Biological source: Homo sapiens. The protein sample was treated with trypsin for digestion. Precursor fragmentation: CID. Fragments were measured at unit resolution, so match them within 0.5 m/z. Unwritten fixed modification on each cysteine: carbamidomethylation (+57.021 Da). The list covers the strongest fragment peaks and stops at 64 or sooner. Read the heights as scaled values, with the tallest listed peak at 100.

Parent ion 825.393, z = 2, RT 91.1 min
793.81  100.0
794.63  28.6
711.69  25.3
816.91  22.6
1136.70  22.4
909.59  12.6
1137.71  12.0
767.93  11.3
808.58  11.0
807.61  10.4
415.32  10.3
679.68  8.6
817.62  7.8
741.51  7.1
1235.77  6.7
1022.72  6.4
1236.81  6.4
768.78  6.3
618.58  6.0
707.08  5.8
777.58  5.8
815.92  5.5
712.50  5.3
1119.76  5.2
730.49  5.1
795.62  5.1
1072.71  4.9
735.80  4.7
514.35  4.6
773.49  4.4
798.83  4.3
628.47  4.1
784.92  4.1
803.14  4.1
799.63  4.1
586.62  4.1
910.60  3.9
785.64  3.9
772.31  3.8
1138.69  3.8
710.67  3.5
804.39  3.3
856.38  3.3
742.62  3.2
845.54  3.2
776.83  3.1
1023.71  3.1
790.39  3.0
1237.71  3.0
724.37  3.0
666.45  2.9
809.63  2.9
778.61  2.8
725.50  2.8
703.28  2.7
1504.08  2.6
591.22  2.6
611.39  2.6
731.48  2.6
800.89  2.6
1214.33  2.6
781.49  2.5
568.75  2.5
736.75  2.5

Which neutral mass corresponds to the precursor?
It comes to 1648.771 Da, via (m/z − 1.00728) × 2.

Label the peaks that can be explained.
415.32 (b3), 514.35 (b4), 611.39 (b5-NH3), 618.58 (y10++), 628.47 (b5), 666.45 (y5), 711.69 (y11++), 741.51 (b6), 742.62 (b6 isotope), 767.93 (y12++), 777.58 (y6-NH3), 778.61 (y6-NH3 isotope), 909.59 (y7), 910.60 (y7 isotope), 1022.72 (y8), 1023.71 (y8 isotope), 1136.70 (y9), 1137.71 (y9 isotope), 1235.77 (y10), 1236.81 (y10 isotope)

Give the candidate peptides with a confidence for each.
1. DLWVNIDQM(+15.99)EKDK (confidence 0.90)